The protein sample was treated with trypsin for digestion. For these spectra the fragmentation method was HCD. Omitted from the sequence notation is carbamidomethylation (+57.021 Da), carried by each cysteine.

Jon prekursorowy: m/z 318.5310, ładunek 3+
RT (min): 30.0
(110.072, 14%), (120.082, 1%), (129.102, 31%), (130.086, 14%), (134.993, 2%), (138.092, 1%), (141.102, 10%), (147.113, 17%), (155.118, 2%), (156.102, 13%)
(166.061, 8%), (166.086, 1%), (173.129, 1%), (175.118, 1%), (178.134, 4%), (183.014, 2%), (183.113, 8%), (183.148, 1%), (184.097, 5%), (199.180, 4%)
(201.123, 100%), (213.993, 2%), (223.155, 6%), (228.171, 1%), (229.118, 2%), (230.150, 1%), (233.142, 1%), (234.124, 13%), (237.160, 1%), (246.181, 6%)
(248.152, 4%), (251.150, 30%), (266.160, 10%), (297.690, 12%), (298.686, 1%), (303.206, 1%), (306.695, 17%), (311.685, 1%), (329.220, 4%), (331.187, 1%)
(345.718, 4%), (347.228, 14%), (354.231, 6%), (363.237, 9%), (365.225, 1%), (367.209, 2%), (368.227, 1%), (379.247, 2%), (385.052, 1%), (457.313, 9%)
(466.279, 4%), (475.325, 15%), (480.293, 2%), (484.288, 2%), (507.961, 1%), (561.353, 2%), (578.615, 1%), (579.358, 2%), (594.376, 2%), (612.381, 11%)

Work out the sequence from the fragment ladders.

Neutral precursor mass: 952.571 Da, from m/z 318.5310 at charge 3+.

y series read C-terminus first; origin at water plus a proton (19.018):
y1 147.113: +128.095 = K
y2 246.181: +99.068 = V
y3 347.228: +101.047 = T
y4 475.325: +128.097 = K
y5 612.381: +137.056 = H
The last y ion falls 341.20 short of MH+, which corresponds to a stretch of undetermined residues

Combined: [341.20 Da]HKTVK. These steps give only the mass of each gap.

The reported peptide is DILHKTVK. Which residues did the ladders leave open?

DIL weighs 341.195, for the gap of 341.20.
Calculated mass 952.571 Da; observed 952.571 Da.

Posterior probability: 99%
Fragment ions: immonium H (110.072) | y1-H2O (129.102) | y1-NH3 (130.086) | y1 (147.113) | a2 (201.123) | internal-LH-CO (223.155) | y2-H2O (228.171) | b2 (229.118) | internal-KT (230.150) | y2 (246.181) | internal-LH (251.150) | internal-HK (266.160) | y5-H2O++ (297.690) | y5++ (306.695) | y3-H2O (329.220) | y3 (347.228) | y6-H2O++ (354.231) | y6++ (363.237) | internal-HKT (367.209) | internal-LHK (379.247) | y4-H2O (457.313) | internal-HKTV (466.279) | y4 (475.325) | internal-LHKT (480.293) | y5-H2O (594.376) | y5 (612.381)